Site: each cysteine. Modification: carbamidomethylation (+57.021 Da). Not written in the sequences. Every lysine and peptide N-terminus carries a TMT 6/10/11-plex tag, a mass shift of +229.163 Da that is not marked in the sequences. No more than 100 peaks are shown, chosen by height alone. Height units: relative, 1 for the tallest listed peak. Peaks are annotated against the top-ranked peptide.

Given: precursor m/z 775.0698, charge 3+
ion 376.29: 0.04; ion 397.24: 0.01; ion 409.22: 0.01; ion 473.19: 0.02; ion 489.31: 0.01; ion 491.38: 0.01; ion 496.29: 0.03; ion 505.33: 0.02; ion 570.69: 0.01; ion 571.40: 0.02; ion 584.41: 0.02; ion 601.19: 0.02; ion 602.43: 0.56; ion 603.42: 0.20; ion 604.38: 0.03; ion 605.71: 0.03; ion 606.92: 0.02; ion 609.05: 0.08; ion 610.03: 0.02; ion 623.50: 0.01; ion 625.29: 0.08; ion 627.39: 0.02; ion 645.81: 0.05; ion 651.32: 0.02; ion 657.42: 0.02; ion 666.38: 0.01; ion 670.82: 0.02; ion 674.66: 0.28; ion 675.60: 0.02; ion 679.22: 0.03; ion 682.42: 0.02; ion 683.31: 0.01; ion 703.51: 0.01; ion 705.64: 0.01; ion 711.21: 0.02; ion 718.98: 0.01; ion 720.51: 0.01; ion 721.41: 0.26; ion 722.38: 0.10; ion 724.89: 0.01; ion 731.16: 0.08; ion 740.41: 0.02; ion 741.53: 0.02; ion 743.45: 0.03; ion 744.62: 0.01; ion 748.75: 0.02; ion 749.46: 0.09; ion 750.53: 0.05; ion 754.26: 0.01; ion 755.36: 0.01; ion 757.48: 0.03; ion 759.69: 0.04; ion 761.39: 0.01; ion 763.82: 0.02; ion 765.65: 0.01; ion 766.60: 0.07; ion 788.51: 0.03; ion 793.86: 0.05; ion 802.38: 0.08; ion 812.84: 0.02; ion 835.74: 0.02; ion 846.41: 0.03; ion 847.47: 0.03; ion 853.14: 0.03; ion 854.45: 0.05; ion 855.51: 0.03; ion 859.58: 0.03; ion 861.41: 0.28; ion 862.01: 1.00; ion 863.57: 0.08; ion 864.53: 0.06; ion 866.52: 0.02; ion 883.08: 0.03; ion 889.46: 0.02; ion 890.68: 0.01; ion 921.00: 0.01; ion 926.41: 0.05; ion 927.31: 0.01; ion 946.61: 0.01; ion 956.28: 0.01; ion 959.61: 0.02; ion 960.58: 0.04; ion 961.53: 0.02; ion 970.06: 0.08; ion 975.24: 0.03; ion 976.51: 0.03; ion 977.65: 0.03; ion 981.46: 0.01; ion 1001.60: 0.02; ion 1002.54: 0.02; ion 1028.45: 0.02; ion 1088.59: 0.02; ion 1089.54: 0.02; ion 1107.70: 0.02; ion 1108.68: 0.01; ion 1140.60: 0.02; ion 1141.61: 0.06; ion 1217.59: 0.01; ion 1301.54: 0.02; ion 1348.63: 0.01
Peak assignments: 376.29 -> y(1), 505.33 -> y(2), 602.43 -> y(3), 749.46 -> y(4), 863.57 -> y(5), 802.38 -> y(12)++, 721.41 -> b(4), 960.58 -> b(7), 1088.59 -> b(8), 674.66 -> b(10)++, 959.61 -> y(6)-NH3, 625.29 -> b(10)-H3PO4++, 603.42 -> y(3) 13C, 722.38 -> b(4) 13C, 750.53 -> y(4) 13C, 864.53 -> y(5) 13C, 961.53 -> b(7) 13C, 1089.54 -> b(8) 13C
Hits:
  S[+79.9663]PQVPAAQQMLNFPEK (95%)
Mods: phosphorylation on S1
Monoisotopic mass: 2322.1849 Da
Error: +1.1 ppm
Bonds covered: 9 of 15
Protein's organism: Homo sapiens
Residues whose order the peaks leave open: S1-V4, P5-A7, Q9-M10

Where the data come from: This sample is of Homo sapiens origin. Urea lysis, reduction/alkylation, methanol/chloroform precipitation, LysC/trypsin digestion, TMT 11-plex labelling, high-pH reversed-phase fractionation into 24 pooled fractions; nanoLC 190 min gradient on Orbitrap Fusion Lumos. Experimental condition: run type: fraction series; strain: Jurkat; material: cells; health: T-cell acute lymphoblastic leukemia cell line; time: 4 hours; tmt channels: vehicle (DMSO) x3, ALV1 1 µM, ALV2 1 µM; fraction: 8. Proteins were cut into peptides with trypsin. The measurements used Orbitrap Fusion Lumos as the mass spectrometer and CID for fragmentation. Fragments were measured at unit resolution, so match them within 0.5 m/z.